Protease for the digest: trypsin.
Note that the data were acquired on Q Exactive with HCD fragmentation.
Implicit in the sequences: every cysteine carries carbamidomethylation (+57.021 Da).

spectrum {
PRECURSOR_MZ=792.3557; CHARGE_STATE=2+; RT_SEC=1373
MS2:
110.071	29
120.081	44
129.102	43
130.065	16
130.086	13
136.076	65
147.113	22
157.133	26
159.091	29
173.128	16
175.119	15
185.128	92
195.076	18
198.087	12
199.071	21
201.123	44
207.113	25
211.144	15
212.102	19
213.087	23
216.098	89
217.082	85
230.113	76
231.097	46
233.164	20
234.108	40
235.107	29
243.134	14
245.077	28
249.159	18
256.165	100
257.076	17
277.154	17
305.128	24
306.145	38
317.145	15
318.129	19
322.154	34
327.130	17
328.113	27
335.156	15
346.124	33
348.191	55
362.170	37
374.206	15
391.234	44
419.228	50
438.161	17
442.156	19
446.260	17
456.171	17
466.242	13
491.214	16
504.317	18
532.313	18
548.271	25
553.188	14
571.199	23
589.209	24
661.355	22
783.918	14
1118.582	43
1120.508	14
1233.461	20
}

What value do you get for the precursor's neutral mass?
The neutral mass is 1582.697 Da, from (m/z − 1.00728) × 2.

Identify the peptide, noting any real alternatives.
LAAYLEGGTEDETQS (confident, 99%)

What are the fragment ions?
y2+ 234.108
y3+ 335.156
b2+ 185.128
b3+ 256.165
b4+ 419.228
b5+ 532.313
b6+ 661.355
b11+ 1120.508
y2-H2O+ 216.098
y2-NH3+ 217.082
y3-H2O+ 317.145
y3-NH3+ 318.129
a2+ 157.133
a4+ 391.234
a5+ 504.317
internal-AAY 306.145
internal-TED-H2O 328.113
internal-TED 346.124
internal-AYL 348.191
immonium Y 136.076

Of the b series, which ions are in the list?
b2, b3, b4, b5, b6 and b11.